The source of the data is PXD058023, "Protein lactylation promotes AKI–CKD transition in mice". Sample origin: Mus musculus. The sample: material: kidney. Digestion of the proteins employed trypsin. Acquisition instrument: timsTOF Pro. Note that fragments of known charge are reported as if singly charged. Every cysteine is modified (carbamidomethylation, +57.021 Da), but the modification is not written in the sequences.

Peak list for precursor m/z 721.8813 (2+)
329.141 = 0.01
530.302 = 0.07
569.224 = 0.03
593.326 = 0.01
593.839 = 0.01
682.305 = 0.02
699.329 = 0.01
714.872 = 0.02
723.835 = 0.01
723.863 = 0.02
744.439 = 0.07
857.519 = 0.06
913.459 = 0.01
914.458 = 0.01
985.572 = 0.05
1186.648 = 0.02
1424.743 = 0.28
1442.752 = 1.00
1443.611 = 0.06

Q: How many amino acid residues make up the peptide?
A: Peptide length = 11 residues.

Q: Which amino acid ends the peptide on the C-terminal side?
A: R (arginine).

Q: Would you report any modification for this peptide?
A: Yes, the peptide is modified: hydroxyisobutyrylation on K7.

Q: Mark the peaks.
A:
530.302: y4
744.439: y5 +K(hib)
857.519: y6 +L
985.572: y7 +Q
593.326: y9^2 +AE
329.141: b3 +QEA
699.329: b6 +EQL
913.459: b7 +K(hib)
569.224: b5-NH3
682.305: b6-NH3
1442.752: prec

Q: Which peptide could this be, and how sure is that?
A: QEAEQLK(hib)NQIR, 90%